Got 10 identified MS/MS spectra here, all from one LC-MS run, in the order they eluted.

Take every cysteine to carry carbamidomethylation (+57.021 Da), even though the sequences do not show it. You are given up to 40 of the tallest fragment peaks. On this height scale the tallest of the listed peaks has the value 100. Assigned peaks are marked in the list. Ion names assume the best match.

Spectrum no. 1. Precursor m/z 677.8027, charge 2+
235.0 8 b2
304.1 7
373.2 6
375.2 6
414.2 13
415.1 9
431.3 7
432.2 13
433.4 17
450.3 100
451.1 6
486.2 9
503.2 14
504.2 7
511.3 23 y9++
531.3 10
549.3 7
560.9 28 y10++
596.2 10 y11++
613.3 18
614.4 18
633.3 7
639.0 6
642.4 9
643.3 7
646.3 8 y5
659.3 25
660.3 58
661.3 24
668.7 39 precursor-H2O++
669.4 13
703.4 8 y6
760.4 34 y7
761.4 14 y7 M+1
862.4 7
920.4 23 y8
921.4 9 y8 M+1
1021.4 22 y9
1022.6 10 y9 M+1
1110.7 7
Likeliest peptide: YAVTCGGGYNHR (prob. 99%)
Source protein: Probable nicotinate-nucleotide pyrophosphorylase [carboxylating] (HNR31_000390, A0A7W0BX49)
Species: Thermaerobacillus caldiproteolyticus
Residues the ladder does not order: G8-R12

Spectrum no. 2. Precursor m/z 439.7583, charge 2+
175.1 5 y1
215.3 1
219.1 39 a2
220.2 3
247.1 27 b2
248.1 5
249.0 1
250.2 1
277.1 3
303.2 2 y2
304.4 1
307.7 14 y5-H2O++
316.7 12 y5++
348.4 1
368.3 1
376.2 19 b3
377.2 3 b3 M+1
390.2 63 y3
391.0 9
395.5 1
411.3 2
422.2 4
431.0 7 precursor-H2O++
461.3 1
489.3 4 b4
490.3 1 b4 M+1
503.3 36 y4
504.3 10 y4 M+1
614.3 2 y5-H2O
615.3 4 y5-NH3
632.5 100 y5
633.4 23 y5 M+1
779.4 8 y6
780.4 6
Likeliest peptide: VFEISKR (prob. 99%)
Source protein: Leucine dehydrogenase (HNR31_000140, A0A7V9Z3N7)
Species: Thermaerobacillus caldiproteolyticus
Residues the ladder does not order: none

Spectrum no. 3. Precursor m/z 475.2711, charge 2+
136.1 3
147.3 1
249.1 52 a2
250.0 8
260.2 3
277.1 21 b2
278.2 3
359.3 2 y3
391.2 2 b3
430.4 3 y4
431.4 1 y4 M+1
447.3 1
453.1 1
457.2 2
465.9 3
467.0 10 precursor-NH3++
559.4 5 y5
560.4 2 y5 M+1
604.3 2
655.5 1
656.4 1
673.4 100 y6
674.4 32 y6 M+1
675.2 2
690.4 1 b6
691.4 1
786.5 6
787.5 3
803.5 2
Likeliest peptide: YINEAVLK (prob. 99%)
Source protein: Polyamine aminopropyltransferase (speE, A0A7V9Z849)
Species: Thermaerobacillus caldiproteolyticus
Residues the ladder does not order: Y1-I2, L7-K8

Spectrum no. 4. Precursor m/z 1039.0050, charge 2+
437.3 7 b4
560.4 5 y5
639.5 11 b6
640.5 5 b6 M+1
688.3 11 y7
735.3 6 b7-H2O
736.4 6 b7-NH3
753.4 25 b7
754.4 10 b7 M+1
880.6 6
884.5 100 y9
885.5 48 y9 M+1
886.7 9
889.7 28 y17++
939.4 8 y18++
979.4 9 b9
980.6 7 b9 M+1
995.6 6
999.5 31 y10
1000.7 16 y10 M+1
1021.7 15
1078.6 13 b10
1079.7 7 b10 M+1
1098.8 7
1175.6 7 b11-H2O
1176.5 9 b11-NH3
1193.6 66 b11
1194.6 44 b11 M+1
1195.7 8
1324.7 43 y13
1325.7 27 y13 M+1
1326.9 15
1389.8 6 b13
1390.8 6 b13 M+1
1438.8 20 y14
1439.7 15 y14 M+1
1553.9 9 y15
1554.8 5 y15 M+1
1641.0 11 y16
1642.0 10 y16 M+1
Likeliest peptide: ISVHSDNPEVDPVGACVGPK (prob. 99%)
Source protein: Transcription termination/antitermination protein NusA (nusA, A0A7W0BXF0)
Species: Thermaerobacillus caldiproteolyticus
Residues the ladder does not order: I1-S2, P8-E9, P12-V13, G14-A15, C16-K20

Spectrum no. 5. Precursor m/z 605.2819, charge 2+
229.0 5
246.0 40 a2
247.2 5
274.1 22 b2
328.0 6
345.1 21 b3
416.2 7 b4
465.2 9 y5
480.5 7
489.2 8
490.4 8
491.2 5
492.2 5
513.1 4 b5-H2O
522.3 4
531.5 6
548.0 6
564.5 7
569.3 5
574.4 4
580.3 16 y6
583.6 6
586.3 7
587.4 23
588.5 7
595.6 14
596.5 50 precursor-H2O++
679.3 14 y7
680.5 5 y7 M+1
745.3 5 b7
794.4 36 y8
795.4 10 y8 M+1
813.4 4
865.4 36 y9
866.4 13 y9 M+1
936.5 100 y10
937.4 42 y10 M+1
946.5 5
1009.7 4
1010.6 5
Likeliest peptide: CIAADVDFGGGK (prob. 99%)
Source protein: Phenylalanine dehydrogenase (HNR31_001958, A0A7W0BZ31)
Species: Thermaerobacillus caldiproteolyticus
Residues the ladder does not order: C1-I2, F8-K12

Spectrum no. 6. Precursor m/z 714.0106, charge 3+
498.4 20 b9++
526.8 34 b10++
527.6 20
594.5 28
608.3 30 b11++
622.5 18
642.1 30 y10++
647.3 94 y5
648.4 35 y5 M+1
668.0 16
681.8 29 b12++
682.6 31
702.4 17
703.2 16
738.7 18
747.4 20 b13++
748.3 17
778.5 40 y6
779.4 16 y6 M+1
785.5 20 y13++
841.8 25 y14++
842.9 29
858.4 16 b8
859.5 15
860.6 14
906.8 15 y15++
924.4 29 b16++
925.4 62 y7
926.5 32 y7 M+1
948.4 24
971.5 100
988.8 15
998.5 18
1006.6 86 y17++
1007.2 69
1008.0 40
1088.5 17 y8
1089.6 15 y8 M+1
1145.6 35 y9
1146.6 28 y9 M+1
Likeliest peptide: KAEELASEHGYFMPQQFK (prob. 99%)
Source protein: Cysteine synthase (HNR31_003544, A0A7W0BZF2)
Species: Thermaerobacillus caldiproteolyticus
Residues the ladder does not order: A2-E3, A6-E8, P14-Q16, F17-K18

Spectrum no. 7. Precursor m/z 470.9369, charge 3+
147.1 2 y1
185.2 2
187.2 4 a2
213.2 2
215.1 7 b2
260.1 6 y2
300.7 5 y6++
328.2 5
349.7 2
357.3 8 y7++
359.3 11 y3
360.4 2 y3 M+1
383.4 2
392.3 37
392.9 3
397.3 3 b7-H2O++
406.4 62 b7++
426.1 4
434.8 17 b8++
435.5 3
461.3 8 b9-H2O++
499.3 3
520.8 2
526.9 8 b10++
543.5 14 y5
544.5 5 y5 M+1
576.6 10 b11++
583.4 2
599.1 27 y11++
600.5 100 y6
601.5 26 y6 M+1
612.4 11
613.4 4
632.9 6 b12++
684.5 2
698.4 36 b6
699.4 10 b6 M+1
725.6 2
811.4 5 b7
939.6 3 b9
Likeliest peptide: DVRPDDLGAIVIK (prob. 99%)
Source protein: acetyl-CoA C-acyltransferase (HNR31_001949, A0A7V9Z701)
Species: Thermaerobacillus caldiproteolyticus
Residues the ladder does not order: D1-V2, R3-D6

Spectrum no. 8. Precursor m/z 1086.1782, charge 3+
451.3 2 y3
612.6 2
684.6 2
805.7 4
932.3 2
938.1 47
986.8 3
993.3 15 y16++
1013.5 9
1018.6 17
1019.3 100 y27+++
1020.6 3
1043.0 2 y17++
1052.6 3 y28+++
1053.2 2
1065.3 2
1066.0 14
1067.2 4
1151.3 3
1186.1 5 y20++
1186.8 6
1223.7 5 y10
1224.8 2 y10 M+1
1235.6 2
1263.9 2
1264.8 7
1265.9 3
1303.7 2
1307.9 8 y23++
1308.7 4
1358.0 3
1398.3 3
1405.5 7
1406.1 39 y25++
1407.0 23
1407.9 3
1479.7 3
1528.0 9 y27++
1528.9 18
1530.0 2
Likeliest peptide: TTPFPVSGVAESVPYDRDDHYTQAGDLYR (prob. 90%)
Source protein: Catalase (HNR31_002477, A0A7V9Z7W0)
Species: Thermaerobacillus caldiproteolyticus
Residues the ladder does not order: P3-F4, P5-V6, S7-V9, A10-S12, P14-D19, H20-D26, L27-R29

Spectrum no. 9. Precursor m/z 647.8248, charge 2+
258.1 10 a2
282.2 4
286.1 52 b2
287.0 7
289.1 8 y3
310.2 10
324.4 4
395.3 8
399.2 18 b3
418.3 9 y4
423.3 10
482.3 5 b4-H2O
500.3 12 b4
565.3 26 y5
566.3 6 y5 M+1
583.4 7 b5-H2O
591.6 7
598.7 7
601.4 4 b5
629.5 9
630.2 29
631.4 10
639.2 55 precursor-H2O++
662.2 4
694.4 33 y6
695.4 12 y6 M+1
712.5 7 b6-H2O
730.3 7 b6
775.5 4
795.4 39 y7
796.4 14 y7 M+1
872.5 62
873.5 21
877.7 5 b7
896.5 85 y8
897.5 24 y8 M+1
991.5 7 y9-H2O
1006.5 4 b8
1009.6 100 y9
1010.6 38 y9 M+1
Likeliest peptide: VWLTTEFEGGR (prob. 99%)
Source protein: Ribose 5-phosphate isomerase B (HNR31_001240, A0A7V9Z5U1)
Species: Thermaerobacillus caldiproteolyticus
Residues the ladder does not order: V1-W2, G9-R11

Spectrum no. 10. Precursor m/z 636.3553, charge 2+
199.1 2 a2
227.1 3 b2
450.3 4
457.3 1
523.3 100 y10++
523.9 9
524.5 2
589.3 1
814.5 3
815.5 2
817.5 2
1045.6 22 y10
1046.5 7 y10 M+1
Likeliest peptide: IIPMDLSQLGGK (prob. 90%)
Source protein: Uncharacterized protein (TIGR00266 family) (HNR31_000680, A0A7V9Z4R4)
Species: Thermaerobacillus caldiproteolyticus
Residues the ladder does not order: P3-K12

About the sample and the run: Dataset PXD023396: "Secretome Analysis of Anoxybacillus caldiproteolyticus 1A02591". Sample source (organism): Thermaerobacillus caldiproteolyticus. Secreted proteases of a thermophilic deep-sea hydrothermal vent bacterium were surveyed to understand its role in organic nitrogen degradation. The strain was grown in casein medium and the culture supernatant proteome was analysed in a single run. Sample conditions: strain: 1A02591; material: culture supernatant (secretome); medium: casein medium (0.3% casein, 0.2% yeast extract, artificial seawater, pH 7.5); time: 12 h growth at 55°C; extract: TCA/acetone precipitated proteins, trypsin digest; genome: JAEILW000000000. For digestion, trypsin was used. Precursors were fragmented using CID; instrument: LTQ Orbitrap Elite. MS2 resolution: low (0.5 m/z tolerance).